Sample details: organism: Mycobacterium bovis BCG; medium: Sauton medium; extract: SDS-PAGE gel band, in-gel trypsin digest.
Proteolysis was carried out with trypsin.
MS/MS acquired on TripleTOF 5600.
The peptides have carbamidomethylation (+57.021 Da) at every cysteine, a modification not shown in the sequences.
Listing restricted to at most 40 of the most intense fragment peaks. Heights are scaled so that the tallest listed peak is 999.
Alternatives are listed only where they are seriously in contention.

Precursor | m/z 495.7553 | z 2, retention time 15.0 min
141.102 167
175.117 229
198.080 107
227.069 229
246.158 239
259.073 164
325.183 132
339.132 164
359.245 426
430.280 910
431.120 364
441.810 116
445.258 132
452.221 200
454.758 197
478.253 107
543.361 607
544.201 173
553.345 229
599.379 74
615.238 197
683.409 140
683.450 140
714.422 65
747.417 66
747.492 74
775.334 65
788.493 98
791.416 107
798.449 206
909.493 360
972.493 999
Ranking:
1. QDGM(+15.99)LALAR, confident
Modified residues: oxidation on M4
Precursor error: -0.4 ppm
Intensity explained: 49%
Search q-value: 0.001
Precursor neutral mass: 989.496 Da
Residues whose order the peaks leave open: Q1-D2, G3-M4
Labelled peaks:
141.102 167 ?
175.117 229 y1
198.080 107 ?
227.069 229 b2-NH3
246.158 239 y2
259.073 164 ?
325.183 132 ?
339.132 164 ?
359.245 426 y3
430.280 910 y4
431.120 364 b4-NH3
441.810 116 ?
445.258 132 ?
452.221 200 ?
454.758 197 ?
478.253 107 ?
543.361 607 y5
544.201 173 b5-NH3
553.345 229 ?
599.379 74 ?
615.238 197 b6-NH3
683.409 140 ?
683.450 140 ?
714.422 65 ?
747.417 66 y7
747.492 74 ?
775.334 65 ?
788.493 98 ?
791.416 107 ?
798.449 206 y8-CH4SO
909.493 360 ?
972.493 999 ?